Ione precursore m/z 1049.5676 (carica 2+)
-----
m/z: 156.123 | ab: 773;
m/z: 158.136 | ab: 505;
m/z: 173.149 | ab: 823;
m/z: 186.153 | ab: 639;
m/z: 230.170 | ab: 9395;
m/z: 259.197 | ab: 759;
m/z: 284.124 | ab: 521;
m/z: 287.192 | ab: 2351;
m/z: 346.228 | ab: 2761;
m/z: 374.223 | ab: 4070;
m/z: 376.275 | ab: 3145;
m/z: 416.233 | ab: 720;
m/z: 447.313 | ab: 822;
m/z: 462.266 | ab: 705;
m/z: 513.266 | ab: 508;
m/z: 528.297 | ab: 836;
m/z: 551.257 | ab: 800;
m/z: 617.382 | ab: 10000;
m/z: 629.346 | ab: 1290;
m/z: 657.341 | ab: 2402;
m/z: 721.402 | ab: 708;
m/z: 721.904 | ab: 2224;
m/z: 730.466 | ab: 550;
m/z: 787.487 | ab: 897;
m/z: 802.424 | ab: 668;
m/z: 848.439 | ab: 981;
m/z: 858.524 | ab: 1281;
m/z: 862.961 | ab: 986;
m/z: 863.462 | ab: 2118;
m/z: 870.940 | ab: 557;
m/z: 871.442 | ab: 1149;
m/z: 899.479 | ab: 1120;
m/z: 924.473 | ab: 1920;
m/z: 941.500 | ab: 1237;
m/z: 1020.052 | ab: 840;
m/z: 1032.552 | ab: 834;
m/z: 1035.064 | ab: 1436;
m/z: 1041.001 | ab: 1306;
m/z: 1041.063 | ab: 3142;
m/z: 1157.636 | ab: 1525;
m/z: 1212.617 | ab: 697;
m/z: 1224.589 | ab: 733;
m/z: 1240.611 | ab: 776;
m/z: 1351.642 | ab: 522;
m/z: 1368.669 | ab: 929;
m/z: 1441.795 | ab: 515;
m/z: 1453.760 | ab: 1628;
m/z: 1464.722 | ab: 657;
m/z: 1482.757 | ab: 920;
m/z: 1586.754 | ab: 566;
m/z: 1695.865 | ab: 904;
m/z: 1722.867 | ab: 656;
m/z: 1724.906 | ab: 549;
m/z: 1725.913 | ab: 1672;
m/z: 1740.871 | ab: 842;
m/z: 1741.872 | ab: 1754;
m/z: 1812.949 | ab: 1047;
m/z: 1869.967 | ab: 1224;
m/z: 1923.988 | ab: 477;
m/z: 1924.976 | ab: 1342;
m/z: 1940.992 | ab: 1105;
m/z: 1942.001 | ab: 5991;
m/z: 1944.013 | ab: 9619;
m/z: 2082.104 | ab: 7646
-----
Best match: (+229.16)-GSPGEAGRP(+15.99)GEAGLP(+15.99)GAK(+229.16)
How sure: moderate, 70%
Matched peaks:
617.382: y4
230.170: tag ion
374.223: b2
376.275: y1
1041.063: prec-NH3(2+)
346.228: a2
657.341: b5
287.192: b1
924.473: b8-NH3
1157.636: y10
629.346: a5
858.524: y7
941.500: b8
862.961: y16(2+)
1368.669: b13
787.487: y6
528.297: b4
447.313: y2
1240.611: b11
259.197: a1
721.402: y13(2+)
1212.617: a11
1464.722: b14-NH3
1722.867: b17
730.466: y5
1724.906: y16
1351.642: b13-NH3
284.124: internal-PGE
1441.795: y13

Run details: Sample source (organism): Mus musculus. Sample details: strain: C57BL/6J; genotype: wild type. Digestion: trypsin. Acquired on Orbitrap Fusion Lumos.